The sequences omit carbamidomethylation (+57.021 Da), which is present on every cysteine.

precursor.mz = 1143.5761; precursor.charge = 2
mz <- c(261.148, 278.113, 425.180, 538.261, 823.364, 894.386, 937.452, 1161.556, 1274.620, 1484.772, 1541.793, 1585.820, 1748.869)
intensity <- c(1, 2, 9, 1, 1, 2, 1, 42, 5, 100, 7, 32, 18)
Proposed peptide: NYFLYTPLLPAVATGTMEER
ID confidence: highly likely, 90%
Chemical formula: C105H160N24O31S
Precursor mass error: -1.1 ppm
Explained intensity: 96%
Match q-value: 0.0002
Residues the ladder does not order: N1-Y2, P7-L8, P10-V12, T14-R20
Annotated peaks: b2+ (278.11), b3+ (425.18), b4+ (538.26), y7+ (823.36), y8+ (894.39), y11+ (1161.56), y12+ (1274.62), y14+ (1484.77), y15+ (1585.82), y16+ (1748.87)

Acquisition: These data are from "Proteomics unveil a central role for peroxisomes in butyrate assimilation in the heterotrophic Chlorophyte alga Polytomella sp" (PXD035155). Organism: Polytomella sp. SAG 198.80. Sample details: strain: SAG 198.80; material: cells; medium: HBP medium with butyrate (1 gC/L); time: exponential growth phase. Protein digestion was performed with trypsin. Data acquired on Q Exactive HF.